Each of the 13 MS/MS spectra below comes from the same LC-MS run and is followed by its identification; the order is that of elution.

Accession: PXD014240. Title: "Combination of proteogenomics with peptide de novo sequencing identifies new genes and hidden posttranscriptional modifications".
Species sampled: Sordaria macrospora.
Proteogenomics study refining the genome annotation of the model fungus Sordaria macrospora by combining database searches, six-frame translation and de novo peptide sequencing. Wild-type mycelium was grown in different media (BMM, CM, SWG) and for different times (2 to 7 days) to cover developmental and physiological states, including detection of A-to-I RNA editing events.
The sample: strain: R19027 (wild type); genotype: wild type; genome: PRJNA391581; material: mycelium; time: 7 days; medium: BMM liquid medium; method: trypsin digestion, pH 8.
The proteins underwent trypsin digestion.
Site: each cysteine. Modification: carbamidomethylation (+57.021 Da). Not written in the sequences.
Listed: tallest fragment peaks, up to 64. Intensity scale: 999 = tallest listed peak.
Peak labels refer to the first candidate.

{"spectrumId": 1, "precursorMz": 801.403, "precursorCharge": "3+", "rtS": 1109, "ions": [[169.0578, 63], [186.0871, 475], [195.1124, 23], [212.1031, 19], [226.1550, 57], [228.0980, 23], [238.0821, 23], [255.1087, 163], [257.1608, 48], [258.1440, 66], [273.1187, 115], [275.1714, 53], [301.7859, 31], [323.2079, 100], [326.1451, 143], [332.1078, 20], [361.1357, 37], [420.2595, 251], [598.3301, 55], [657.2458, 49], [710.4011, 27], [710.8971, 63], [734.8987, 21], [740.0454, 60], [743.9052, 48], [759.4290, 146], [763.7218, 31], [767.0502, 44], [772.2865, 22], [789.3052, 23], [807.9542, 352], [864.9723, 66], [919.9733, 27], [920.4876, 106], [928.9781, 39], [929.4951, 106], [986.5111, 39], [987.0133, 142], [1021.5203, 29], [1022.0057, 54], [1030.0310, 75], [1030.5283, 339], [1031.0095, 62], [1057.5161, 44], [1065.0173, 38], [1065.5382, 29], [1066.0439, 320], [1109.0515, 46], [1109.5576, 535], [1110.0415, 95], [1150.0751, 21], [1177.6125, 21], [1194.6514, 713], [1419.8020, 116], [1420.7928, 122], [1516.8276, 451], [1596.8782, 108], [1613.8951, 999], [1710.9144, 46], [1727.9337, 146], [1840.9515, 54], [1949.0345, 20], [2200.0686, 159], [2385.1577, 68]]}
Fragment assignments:
- y14, 1613.8951
- y10, 1194.6514
- b2, 186.0871
- y13, 1516.8276
- internal-PPPK, 420.2595
- b3-H2O, 255.1087
- y20-NH3, 2200.0686
- y15, 1727.9337
- b4-H2O, 326.1451
- y12, 1419.8020
- b3, 273.1187
- y14-NH3, 1596.8782
- y16-NH3²⁺, 920.4876
- internal-PPK, 323.2079
- y18²⁺, 1030.0310
- y2-NH3, 258.1440
- b2-NH3, 169.0578
- internal-PK, 226.1550
- y2, 275.1714
- b7-H2O, 657.2458
- y2-H2O, 257.1608
- y20²⁺, 1109.0515
- y15-NH3, 1710.9144
- y17²⁺, 986.5111
- internal-SASD, 361.1357
- y19²⁺, 1065.5382
- y18-NH3²⁺, 1021.5203
- y12²⁺, 710.4011
- y16-H2O²⁺, 919.9733
- internal-PP, 195.1124
- b8, 789.3052
- b8-NH3, 772.2865
- y10-NH3, 1177.6125
- internal-SDE, 332.1078
- internal-NP, 212.1031
Likeliest peptide: NASASDENPPPKPPRPLTEEQK
Confidence: strong
Not ruled out: none
Residues whose order the peaks leave open: N1-A2, D6-E7, P11-K12, P13-E20, Q21-K22

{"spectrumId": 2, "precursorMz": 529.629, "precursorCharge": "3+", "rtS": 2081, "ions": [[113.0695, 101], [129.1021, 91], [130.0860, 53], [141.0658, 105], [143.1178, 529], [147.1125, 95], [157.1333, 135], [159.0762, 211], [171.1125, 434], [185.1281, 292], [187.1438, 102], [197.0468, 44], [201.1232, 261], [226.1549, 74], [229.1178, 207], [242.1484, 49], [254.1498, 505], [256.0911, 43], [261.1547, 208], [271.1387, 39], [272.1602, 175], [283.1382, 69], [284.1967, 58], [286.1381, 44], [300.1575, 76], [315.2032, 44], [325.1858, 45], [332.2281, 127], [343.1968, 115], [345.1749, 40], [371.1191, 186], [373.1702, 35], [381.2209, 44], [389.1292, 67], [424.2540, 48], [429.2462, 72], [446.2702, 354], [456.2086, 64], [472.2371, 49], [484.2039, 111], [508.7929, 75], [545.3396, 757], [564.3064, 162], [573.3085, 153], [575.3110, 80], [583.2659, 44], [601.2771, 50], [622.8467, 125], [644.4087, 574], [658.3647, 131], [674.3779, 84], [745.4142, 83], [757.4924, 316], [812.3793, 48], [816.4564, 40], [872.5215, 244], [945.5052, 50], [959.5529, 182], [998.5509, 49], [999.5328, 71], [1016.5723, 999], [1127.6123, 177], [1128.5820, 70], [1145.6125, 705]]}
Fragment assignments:
- y10, 1016.5723
- y5, 545.3396
- y11, 1145.6125
- y6, 644.4087
- internal-AV-CO, 143.1178
- b3-H2O, 254.1498
- internal-AV, 171.1125
- y4, 446.2702
- y7, 757.4924
- internal-IA, 185.1281
- internal-VE-CO, 201.1232
- y8, 872.5215
- b2, 159.0762
- internal-VE, 229.1178
- y9, 959.5529
- y11-H2O, 1127.6123
- b3, 272.1602
- y11-H2O²⁺, 564.3064
- y11²⁺, 573.3085
- internal-IA-CO, 157.1333
- y13²⁺, 658.3647
- y3, 332.2281
- y12²⁺, 622.8467
- b4, 343.1968
- b2-H2O, 141.0658
- y1, 147.1125
- y1-H2O, 129.1021
- internal-AVE, 300.1575
- y10²⁺, 508.7929
- y4-NH3, 429.2462
- y11-NH3, 1128.5820
- internal-EGSD, 389.1292
- internal-IAV, 284.1967
- y1-NH3, 130.0860
- y10-H2O, 998.5509
- b5-H2O, 424.2540
- b9-H2O, 812.3793
- b4-H2O, 325.1858
- y3-NH3, 315.2032
- internal-VEG, 286.1381
- internal-VNG, 271.1387
- internal-VEGS, 373.1702
Likeliest peptide: GTIAVEGSDLVVNGKK
Confidence: very strong
Not ruled out: none
Residues whose order the peaks leave open: G1-T2, G14-K15

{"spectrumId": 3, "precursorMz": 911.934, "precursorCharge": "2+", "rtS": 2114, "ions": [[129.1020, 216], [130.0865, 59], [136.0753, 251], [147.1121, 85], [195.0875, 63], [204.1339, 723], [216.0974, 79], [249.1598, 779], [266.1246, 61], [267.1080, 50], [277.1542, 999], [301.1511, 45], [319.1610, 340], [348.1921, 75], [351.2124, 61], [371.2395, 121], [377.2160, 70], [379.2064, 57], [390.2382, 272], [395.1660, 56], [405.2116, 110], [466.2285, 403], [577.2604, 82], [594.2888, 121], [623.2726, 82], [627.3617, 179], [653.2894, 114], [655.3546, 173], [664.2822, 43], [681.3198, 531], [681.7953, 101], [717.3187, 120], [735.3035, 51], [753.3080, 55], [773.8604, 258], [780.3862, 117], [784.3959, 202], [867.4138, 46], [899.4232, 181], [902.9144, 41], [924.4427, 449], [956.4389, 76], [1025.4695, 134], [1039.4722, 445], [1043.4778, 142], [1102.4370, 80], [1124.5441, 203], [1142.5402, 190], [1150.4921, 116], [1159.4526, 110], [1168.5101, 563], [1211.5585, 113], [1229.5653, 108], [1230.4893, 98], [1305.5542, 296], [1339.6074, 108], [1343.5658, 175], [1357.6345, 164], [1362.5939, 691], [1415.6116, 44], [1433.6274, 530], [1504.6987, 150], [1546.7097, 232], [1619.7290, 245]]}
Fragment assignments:
- b2, 277.1542
- a2, 249.1598
- y2, 204.1339
- y13, 1362.5939
- y11, 1168.5101
- y6, 681.3198
- y14, 1433.6274
- y9, 924.4427
- y10, 1039.4722
- y4, 466.2285
- y3, 319.1610
- y12, 1305.5542
- b3, 390.2382
- y15²⁺, 773.8604
- immonium Y, 136.0753
- b15, 1619.7290
- y15, 1546.7097
- y1-H2O, 129.1020
- b11-H2O, 1124.5441
- b7, 784.3959
- b11, 1142.5402
- b8, 899.4232
- a6, 627.3617
- b6, 655.3546
- b13, 1357.6345
- b14, 1504.6987
- b10, 1043.4778
- b10-H2O, 1025.4695
- y5, 594.2888
- y14²⁺, 717.3187
- y7, 780.3862
- y11-H2O, 1150.4921
- y12²⁺, 653.2894
- b12-H2O, 1211.5585
- b12, 1229.5653
- y13²⁺, 681.7953
- y1, 147.1121
- y5-NH3, 577.2604
- internal-SQ, 216.0974
- b9, 956.4389
- internal-GH, 195.0875
- internal-AGH, 266.1246
- y1-NH3, 130.0865
- internal-IAGH, 379.2064
- internal-AGHE, 395.1660
- internal-HE, 267.1080
- y8, 867.4138
- y3-H2O, 301.1511
- y14-H2O, 1415.6116
Likeliest peptide: YIIAGHEDGSVSQFDGK
Confidence: very strong
Not ruled out: none
Residues whose order the peaks leave open: Y1-I2

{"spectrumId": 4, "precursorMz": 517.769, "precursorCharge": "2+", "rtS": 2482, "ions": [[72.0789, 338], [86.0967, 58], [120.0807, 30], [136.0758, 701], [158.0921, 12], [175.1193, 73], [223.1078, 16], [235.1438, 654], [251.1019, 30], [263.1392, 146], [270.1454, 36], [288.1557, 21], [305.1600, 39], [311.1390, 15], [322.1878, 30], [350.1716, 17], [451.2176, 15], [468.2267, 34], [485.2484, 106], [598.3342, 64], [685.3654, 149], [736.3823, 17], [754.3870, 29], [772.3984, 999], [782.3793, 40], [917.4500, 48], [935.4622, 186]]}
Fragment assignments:
- y6, 772.3984
- immonium Y, 136.0758
- a2, 235.1438
- immonium V, 72.0789
- y7, 935.4622
- y5, 685.3654
- b2, 263.1392
- y3, 485.2484
- y1, 175.1193
- y4, 598.3342
- immonium L/I, 86.0967
- y7-H2O, 917.4500
- y2-NH3, 305.1600
- internal-SSL-H2O, 270.1454
- internal-YS, 251.1019
- y2, 322.1878
- immonium F, 120.0807
- y6-H2O, 754.3870
- internal-SSL, 288.1557
- b3, 350.1716
- internal-YS-CO, 223.1078
- internal-YSSL, 451.2176
- internal-YF, 311.1390
- y1-NH3, 158.0921
Likeliest peptide: VYSSLYFR
Confidence: very strong
Not ruled out: none
Residues whose order the peaks leave open: none

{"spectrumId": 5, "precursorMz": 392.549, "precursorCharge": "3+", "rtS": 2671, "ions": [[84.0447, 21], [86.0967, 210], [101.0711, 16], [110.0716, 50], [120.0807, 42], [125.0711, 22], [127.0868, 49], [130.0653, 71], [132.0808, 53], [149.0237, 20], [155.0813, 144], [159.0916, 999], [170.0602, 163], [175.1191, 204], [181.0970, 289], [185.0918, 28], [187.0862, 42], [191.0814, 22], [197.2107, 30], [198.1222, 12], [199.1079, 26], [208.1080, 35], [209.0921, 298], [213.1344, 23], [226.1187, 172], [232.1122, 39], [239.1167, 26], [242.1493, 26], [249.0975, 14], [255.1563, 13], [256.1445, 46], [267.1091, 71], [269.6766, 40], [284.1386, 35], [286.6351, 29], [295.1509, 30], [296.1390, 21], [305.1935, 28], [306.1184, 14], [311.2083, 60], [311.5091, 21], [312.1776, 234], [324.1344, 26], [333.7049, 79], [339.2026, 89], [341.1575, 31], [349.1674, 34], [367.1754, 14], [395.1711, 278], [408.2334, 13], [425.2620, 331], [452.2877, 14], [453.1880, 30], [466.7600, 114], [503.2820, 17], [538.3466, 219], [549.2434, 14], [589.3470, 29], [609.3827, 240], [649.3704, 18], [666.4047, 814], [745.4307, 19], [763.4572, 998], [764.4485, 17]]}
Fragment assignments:
- immonium W, 159.0916
- y7, 763.4572
- y6, 666.4047
- y3, 425.2620
- b2-H2O, 209.0921
- b3-H2O, 395.1711
- y5, 609.3827
- y2, 312.1776
- y4, 538.3466
- immonium L/I, 86.0967
- y1, 175.1191
- internal-PGA, 226.1187
- internal-PG, 155.0813
- y8-NH3²⁺, 466.7600
- internal-PGAL, 339.2026
- y6²⁺, 333.7049
- immonium H, 110.0716
- internal-PG-CO, 127.0868
- internal-PW-CO, 256.1445
- y4²⁺, 269.6766
- internal-PW, 284.1386
- y2-NH3, 295.1509
- internal-PGALIH, 589.3470
- y5²⁺, 305.1935
- a2, 199.1079
- internal-GAL, 242.1493
- y3²⁺, 213.1344
- immonium E-H2O, 84.0447
- b5-H2O, 549.2434
- internal-PGALI, 452.2877
- y7³⁺, 255.1563
- y3-NH3, 408.2334
Likeliest peptide: EPWPGALIHR
Confidence: very strong
Not ruled out: none
Residues whose order the peaks leave open: E1-W3

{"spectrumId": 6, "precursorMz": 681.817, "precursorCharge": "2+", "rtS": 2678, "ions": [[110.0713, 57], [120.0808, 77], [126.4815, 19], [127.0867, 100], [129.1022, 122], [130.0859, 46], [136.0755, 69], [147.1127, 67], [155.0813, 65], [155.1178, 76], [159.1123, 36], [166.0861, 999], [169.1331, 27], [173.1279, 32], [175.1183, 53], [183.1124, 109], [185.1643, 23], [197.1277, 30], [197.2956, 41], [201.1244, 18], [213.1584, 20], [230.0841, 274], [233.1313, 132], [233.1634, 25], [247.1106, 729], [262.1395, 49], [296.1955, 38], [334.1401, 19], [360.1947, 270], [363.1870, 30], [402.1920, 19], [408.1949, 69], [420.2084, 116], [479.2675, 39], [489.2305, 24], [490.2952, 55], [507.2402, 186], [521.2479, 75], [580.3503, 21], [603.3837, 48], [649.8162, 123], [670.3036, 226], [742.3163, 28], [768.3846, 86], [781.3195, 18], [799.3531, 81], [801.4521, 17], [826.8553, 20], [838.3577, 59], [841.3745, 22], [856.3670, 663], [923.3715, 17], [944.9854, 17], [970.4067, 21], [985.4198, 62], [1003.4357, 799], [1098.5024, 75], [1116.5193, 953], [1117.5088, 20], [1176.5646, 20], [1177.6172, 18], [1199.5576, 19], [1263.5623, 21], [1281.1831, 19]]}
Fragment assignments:
- y10, 1116.5193
- y9, 1003.4357
- b2, 247.1106
- y8, 856.3670
- b3, 360.1947
- y6, 670.3036
- y5, 507.2402
- prec-CH4SO²⁺, 649.8162
- y1-H2O, 129.1022
- y4, 420.2084
- b2-CH4SO, 183.1124
- y7, 799.3531
- immonium F, 120.0808
- y10-H2O, 1098.5024
- internal-M[Oxidation]LF, 408.1949
- immonium Y, 136.0755
- y1, 147.1127
- y9-H2O, 985.4198
- y8-H2O, 838.3577
- y2, 262.1395
- y1-NH3, 130.0859
- b3-CH4SO, 296.1955
- y3, 363.1870
- y5-H2O, 489.2305
- y11, 1263.5623
- internal-FGE, 334.1401
- y11-CH4SO, 1199.5576
Likeliest peptide: VM[Oxidation]LFGEYSGTDK
Confidence: very strong
Not ruled out: none
Residues whose order the peaks leave open: none

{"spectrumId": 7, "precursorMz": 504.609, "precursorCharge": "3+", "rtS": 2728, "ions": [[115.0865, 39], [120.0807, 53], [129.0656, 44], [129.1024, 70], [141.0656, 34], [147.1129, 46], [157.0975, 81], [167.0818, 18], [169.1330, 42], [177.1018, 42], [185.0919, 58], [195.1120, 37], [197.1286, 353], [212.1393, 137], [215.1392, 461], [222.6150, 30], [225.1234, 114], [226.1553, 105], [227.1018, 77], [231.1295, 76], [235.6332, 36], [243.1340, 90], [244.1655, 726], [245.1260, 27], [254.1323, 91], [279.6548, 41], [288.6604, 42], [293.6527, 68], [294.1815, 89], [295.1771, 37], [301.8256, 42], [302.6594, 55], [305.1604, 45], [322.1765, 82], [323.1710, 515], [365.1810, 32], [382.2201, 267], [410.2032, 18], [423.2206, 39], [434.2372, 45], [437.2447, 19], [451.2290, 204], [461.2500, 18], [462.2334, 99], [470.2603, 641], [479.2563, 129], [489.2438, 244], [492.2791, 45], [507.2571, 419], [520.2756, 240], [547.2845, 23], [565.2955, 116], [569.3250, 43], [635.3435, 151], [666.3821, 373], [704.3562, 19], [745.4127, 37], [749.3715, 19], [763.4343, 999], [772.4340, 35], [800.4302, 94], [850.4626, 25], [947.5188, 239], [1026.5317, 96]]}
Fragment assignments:
- y7, 763.4343
- y2, 244.1655
- y4, 470.2603
- internal-PPQ, 323.1710
- a2, 215.1392
- internal-PPQPS, 507.2571
- y6, 666.3821
- internal-PV, 197.1286
- y7²⁺, 382.2201
- internal-PPVPE, 520.2756
- y9, 947.5188
- y12²⁺, 635.3435
- b5, 565.2955
- b2-H2O, 225.1234
- y2-H2O, 226.1553
- b2, 243.1340
- internal-PPV, 294.1815
- b3-H2O, 322.1765
- internal-PS-CO, 157.0975
- internal-PE, 227.1018
- y1-H2O, 129.1024
- internal-PS, 185.0919
- y1, 147.1129
- y5, 569.3250
- internal-PV-CO, 169.1330
- internal-PVPE, 423.2206
- internal-PP, 195.1120
- y4²⁺, 235.6332
- y8, 850.4626
- b5-H2O, 547.2845
- b4, 437.2447
- internal-PQPS, 410.2032
- internal-PS-H2O, 167.0818
Likeliest peptide: ELPPQPSPPVPEPK
Confidence: very strong
Not ruled out: none
Residues whose order the peaks leave open: E1-L2, P11-E12

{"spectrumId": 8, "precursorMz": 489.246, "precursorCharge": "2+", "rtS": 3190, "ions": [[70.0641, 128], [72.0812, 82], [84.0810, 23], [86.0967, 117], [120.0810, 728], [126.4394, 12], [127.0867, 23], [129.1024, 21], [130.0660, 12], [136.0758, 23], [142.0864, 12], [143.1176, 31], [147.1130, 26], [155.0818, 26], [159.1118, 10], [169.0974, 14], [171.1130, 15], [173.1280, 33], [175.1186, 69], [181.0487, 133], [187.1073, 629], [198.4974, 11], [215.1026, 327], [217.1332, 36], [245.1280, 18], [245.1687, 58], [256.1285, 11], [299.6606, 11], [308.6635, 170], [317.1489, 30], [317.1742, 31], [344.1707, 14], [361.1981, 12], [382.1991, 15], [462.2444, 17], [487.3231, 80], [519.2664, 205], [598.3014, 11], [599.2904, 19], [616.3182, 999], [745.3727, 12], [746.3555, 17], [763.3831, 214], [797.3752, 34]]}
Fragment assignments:
- y5, 616.3182
- immonium F, 120.0810
- a2, 187.1073
- b2, 215.1026
- y6, 763.3831
- y4, 519.2664
- y5²⁺, 308.6635
- immonium P, 70.0641
- immonium V, 72.0812
- y1, 175.1186
- internal-FP-CO, 217.1332
- internal-PG, 155.0818
- internal-PG-CO, 127.0867
- internal-FP, 245.1280
- y6-NH3, 746.3555
- y3, 462.2444
- y6²⁺, 382.1991
- y2-NH3, 344.1707
- y2, 361.1981
- y6-H2O, 745.3727
- y5-H2O²⁺, 299.6606
- internal-PGT, 256.1285
Likeliest peptide: DVFPGTWR
Confidence: very strong
Not ruled out: none
Residues whose order the peaks leave open: D1-V2

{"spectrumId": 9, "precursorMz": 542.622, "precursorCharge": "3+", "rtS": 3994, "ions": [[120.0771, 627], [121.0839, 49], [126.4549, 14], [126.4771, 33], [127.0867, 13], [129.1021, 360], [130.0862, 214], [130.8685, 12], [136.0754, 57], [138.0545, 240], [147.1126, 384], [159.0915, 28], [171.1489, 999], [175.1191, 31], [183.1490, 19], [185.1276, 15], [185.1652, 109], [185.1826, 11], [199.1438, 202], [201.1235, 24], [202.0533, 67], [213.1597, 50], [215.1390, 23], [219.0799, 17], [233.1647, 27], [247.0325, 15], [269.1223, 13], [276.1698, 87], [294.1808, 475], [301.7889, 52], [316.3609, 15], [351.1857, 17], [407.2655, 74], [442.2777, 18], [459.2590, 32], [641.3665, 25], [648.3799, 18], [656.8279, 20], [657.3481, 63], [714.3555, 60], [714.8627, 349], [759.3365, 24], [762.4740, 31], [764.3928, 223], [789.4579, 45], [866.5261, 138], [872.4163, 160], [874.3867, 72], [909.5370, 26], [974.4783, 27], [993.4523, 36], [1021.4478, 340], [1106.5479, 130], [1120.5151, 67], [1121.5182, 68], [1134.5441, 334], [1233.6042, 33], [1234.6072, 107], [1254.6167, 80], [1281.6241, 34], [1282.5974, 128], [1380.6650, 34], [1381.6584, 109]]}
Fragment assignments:
- a2, 171.1489
- y2, 294.1808
- y1, 147.1126
- y1-H2O, 129.1021
- y1-NH3, 130.0862
- b2, 199.1438
- b8, 872.4163
- y2-H2O, 276.1698
- y3, 407.2655
- y12²⁺, 714.3555
- y5, 641.3665
- internal-TRAI, 442.2777
Likeliest peptide: VVDDDTRAISFLFK
Confidence: strong
Not ruled out: none
Residues whose order the peaks leave open: D3-A8, S10-F11

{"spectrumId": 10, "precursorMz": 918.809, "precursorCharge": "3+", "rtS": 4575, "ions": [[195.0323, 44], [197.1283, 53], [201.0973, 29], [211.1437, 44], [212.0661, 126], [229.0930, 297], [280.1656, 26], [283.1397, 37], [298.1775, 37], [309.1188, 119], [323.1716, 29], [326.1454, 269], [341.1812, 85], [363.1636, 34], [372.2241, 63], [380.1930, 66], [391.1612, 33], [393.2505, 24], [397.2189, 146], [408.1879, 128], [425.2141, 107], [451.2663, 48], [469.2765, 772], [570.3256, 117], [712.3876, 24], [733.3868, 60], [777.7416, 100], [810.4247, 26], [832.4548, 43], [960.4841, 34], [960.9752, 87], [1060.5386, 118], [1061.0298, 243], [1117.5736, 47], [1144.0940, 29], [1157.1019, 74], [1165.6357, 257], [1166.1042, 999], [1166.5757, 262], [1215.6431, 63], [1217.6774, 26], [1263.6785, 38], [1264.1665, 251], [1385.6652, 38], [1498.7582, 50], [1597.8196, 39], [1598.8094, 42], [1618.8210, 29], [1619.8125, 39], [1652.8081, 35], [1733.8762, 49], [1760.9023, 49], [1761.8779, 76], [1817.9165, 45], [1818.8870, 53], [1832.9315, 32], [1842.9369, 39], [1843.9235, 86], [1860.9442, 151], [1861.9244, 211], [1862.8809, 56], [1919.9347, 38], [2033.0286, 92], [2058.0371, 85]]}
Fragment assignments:
- y4, 469.2765
- b2, 229.0930
- b3, 326.1454
- a4, 397.2189
- b4-NH3, 408.1879
- b2-NH3, 212.0661
- b3-NH3, 309.1188
- y18²⁺, 1060.5386
- y5, 570.3256
- b4, 425.2141
- y17, 2033.0286
- y20-NH3²⁺, 1157.1019
- y3, 372.2241
- y6, 733.3868
- y4-H2O, 451.2663
- y7, 832.4548
- y13 13C, 1619.8125
- y16, 1919.9347
- internal-PIS, 298.1775
- y16²⁺, 960.4841
- y15, 1832.9315
- a2, 201.0973
- y13, 1618.8210
- internal-PPQ, 323.1716
- internal-PIS-H2O, 280.1656
- y21³⁺, 810.4247
Likeliest peptide: NNPVPISISVDTWDRDIVYTPPQK
Confidence: very strong
Not ruled out: none
Residues whose order the peaks leave open: P5-I6, V10-D11, T12-I17, P22-K24

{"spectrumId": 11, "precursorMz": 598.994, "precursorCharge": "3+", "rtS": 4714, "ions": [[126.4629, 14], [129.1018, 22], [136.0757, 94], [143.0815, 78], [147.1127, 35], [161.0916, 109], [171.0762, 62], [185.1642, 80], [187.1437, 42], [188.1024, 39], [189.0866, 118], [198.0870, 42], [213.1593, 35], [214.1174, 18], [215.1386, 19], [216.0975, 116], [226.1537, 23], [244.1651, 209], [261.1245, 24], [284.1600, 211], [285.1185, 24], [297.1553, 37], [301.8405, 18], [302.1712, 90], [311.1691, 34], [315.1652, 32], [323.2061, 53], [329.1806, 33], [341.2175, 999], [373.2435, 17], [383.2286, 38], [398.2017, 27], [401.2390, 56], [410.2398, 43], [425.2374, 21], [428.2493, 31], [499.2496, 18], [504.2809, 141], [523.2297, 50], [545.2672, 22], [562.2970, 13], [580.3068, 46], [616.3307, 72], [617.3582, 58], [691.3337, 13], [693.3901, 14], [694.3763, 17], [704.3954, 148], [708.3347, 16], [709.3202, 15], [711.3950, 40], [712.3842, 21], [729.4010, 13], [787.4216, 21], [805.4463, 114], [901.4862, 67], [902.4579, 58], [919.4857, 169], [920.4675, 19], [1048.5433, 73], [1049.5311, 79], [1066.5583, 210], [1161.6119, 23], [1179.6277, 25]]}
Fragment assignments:
- y3, 341.2175
- b3-H2O, 284.1600
- y9, 1066.5583
- y2, 244.1651
- y8, 919.4857
- y6, 704.3954
- y4, 504.2809
- b2, 189.0866
- internal-NT, 216.0975
- y7, 805.4463
- a2, 161.0916
- immonium Y, 136.0757
- b3, 302.1712
- internal-LV-CO, 185.1642
- y9-NH3, 1049.5311
- y9-H2O, 1048.5433
- b6, 616.3307
- b2-H2O, 171.0762
- y5, 617.3582
- y8-NH3, 902.4579
- b4, 401.2390
- y3-H2O, 323.2061
- internal-TL-CO, 187.1437
- internal-NT-H2O, 198.0870
- b7-H2O, 711.3950
- internal-NT-CO, 188.1024
- b4-H2O, 383.2286
- internal-VNT-H2O, 297.1553
- internal-LV, 213.1593
- y1, 147.1127
- internal-NTL-H2O, 311.1691
- internal-NTL, 329.1806
- internal-VNT, 315.1652
- internal-TLVN, 428.2493
- y10, 1179.6277
- internal-YP, 261.1245
- y2-H2O, 226.1537
- y1-H2O, 129.1018
- b7-NH3, 712.3842
- internal-TL, 215.1386
- internal-VN, 214.1174
- a4, 373.2435
Likeliest peptide: STLVNTLFNTSLYPPK
Confidence: very strong
Not ruled out: none
Residues whose order the peaks leave open: S1-T2, N5-T6

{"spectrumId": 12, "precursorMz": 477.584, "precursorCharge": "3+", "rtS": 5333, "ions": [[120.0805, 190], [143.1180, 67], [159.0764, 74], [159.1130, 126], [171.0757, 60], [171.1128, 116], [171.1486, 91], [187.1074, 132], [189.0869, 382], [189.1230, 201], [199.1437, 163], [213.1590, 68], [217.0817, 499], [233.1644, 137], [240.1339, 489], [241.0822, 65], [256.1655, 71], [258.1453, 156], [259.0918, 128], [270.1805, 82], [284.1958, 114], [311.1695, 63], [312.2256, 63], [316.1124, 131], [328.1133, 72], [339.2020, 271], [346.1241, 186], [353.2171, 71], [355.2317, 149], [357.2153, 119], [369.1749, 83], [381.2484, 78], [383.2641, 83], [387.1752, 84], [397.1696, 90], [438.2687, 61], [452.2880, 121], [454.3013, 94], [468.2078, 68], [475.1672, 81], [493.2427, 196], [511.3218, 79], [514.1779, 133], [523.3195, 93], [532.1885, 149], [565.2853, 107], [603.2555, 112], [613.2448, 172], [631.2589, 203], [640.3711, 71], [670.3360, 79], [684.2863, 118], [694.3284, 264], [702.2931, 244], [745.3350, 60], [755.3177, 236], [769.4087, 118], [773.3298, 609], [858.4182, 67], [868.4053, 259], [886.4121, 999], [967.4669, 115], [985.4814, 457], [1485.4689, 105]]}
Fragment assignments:
- b9, 886.4121
- b8, 773.3298
- b2, 217.0817
- b10, 985.4814
- a2, 189.0869
- b9-H2O, 868.4053
- b7, 702.2931
- b8-H2O, 755.3177
- b6, 631.2589
- y2, 189.1230
- b3, 346.1241
- b6-H2O, 613.2448
- internal-VV, 199.1437
- y3-H2O, 258.1453
- internal-VAAL, 355.2317
- b5, 532.1885
- b5-H2O, 514.1779
- internal-SV, 187.1074
- internal-EEG, 316.1124
- internal-EE, 259.0918
- internal-SV-CO, 159.1130
- internal-VVAS, 357.2153
- b7-H2O, 684.2863
- y2-H2O, 171.1128
- b10-H2O, 967.4669
- internal-ALV, 284.1958
- internal-VV-CO, 171.1486
- internal-ALVV, 383.2641
- internal-VVA, 270.1805
- b4, 475.1672
- internal-AS, 159.0764
- b3-H2O, 328.1133
- internal-AAL, 256.1655
- internal-LV, 213.1590
- a9, 858.4182
- internal-EE-H2O, 241.0822
- internal-LVV, 312.2256
- a8, 745.3350
Likeliest peptide: SEEEGVAALVVASVA
Confidence: very strong
Not ruled out: none
Residues whose order the peaks leave open: S1-E2, V11-S13, V14-A15

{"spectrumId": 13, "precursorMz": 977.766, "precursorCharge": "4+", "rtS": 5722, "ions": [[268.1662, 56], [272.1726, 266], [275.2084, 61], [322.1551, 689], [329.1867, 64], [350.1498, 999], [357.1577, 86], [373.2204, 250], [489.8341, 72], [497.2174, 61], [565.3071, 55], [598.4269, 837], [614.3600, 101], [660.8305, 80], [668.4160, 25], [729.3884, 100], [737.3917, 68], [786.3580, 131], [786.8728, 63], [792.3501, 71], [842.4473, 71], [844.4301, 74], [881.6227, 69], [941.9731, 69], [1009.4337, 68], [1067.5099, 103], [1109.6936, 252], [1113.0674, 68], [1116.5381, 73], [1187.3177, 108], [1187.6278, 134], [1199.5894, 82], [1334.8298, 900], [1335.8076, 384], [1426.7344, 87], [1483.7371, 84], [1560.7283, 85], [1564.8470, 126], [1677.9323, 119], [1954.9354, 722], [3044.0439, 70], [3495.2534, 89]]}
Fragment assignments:
- b2, 350.1498
- y12, 1334.8298
- y5, 598.4269
- a2, 322.1551
- y10, 1109.6936
- y14, 1564.8470
- y15, 1677.9323
- internal-PQM, 357.1577
- y9²⁺, 489.8341
- y8, 881.6227
- b3, 497.2174
- y2, 275.2084
- internal-GPL, 268.1662
Likeliest peptide: YWFSEGGPLRAPEEGGADIVVIDDPQMPGLIPLIKK
Confidence: strong
Not ruled out: none
Residues whose order the peaks leave open: Y1-W2, S4-V21, P25-Q26, G29-I31, P32-I34
Probably mixed in: FIWDTEESSLSM[Oxidation]IELACPHTPESGMEALDQITPR (4+), giving y2 272.1726, y3 373.2204, y5 614.3600, y6 729.3884, b6 792.3501